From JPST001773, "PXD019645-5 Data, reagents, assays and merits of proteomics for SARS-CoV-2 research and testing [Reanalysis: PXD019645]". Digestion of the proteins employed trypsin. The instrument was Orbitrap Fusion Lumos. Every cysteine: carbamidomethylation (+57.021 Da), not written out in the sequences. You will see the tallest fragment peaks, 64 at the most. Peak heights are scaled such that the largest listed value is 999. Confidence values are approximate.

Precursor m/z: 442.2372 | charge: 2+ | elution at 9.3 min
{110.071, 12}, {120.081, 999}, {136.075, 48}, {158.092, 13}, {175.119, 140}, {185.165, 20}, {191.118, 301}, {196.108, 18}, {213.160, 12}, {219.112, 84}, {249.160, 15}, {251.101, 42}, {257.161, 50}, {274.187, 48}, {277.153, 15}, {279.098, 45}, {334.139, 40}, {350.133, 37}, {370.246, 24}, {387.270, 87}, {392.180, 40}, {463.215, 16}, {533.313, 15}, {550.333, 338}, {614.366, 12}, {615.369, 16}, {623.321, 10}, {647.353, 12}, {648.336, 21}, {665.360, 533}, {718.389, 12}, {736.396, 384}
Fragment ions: {"y1+": 175.119, "y2+": 274.187, "y3+": 387.270, "y4+": 550.333, "y5+": 665.360, "y6+": 736.396, "b2+": 219.112, "b3+": 334.139, "y1-NH3+": 158.092, "y2-NH3+": 257.161, "y3-NH3+": 370.246, "y5-H2O+": 647.353, "y5-NH3+": 648.336, "y6-H2O+": 718.389, "a2+": 191.118, "int LV-CO": 185.165, "int LV": 213.160, "int YL-CO": 249.160, "int DY-CO": 251.101, "int YL": 277.153, "int DY": 279.098, "int ADY": 350.133, "int DYL": 392.180, "int ADYL": 463.215, "imm. F": 120.081, "imm. Y": 136.075}
Interpretation: FADYLVR (confidence 0.99)
Modifications: none | Molecular formula: C42H62N10O11 | Precursor error: -0.1 ppm | Intensity explained: 98% | Bond coverage: 6 of 6 | Measured neutral mass: 882.460 Da | Residues whose order the peaks leave open: none